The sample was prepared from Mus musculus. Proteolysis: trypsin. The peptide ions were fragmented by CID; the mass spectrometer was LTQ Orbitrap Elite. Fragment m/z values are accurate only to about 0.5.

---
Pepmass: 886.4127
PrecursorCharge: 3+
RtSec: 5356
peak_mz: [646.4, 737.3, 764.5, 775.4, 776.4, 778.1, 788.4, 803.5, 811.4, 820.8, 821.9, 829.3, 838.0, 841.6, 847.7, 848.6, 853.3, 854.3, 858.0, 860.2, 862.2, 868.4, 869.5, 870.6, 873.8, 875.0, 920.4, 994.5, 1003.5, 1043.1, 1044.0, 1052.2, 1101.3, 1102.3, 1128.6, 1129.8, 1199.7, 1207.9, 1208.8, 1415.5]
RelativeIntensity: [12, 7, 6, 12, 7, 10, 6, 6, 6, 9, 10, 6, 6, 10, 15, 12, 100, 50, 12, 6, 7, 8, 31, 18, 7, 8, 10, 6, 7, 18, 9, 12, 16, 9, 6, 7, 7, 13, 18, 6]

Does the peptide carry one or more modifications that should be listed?
Yes, the peptide carries phosphorylation on T14.

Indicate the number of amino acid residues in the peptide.
A total of 23 residues.

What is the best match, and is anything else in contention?
IEDSQPHIPLIDDT[+79.9663]DLEEDAALK
Posterior probability: 0.99

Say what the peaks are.
precursor-H3PO4(3+) = 853.3, y15(2+) = 869.5, y18(2+) = 1043.1, y21(2+) = 1207.9, y7 = 775.4, y6 = 646.4, b8 = 920.4, y14(2+) or y15-H3PO4(2+) = 820.8, y9 = 1003.5, y7 isotope = 776.4, b13(2+) = 737.3, b19(2+) = 1128.6, y13(2+) = 764.5

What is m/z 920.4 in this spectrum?
The peak at m/z 920.4 is assigned to b8, which represents the first 8 residues (IEDSQPHI), charge 1+.

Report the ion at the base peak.
The annotation at m/z 853.3 is precursor-H3PO4(3+), which stands for the whole peptide after loss of phosphoric acid.

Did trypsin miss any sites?
No missed cleavages.